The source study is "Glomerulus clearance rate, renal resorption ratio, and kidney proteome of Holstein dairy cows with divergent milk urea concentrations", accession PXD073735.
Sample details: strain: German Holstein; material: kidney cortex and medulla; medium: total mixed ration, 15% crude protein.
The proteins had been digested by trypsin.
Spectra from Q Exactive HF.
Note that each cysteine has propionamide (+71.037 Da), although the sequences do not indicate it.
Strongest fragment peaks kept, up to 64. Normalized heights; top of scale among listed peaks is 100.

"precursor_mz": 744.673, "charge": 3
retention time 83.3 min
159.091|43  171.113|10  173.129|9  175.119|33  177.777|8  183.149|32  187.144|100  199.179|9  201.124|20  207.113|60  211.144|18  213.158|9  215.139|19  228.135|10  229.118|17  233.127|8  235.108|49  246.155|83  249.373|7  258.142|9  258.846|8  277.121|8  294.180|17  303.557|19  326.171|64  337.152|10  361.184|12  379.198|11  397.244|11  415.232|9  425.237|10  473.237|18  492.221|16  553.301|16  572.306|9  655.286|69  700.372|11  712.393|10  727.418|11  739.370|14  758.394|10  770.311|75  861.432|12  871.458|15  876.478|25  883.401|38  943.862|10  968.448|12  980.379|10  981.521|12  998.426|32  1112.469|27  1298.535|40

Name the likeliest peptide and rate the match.
AYFPLDVQWNDLDYMDAR (very strong)

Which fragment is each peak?
175.119,y1+
246.155,y2+
361.184,y3+
492.221,y4+
655.286,y5+
770.311,y6+
883.401,y7+
998.426,y8+
1112.469,y9+
1298.535,y10+
235.108,b2+
207.113,a2+
183.149,internal PL-CO
201.124,internal LD-CO
211.144,internal PL
228.135,internal VQ
229.118,internal LD
326.171,internal PLD
425.237,internal PLDV
473.237,internal FPLD
553.301,internal PLDVQ
159.091,immonium W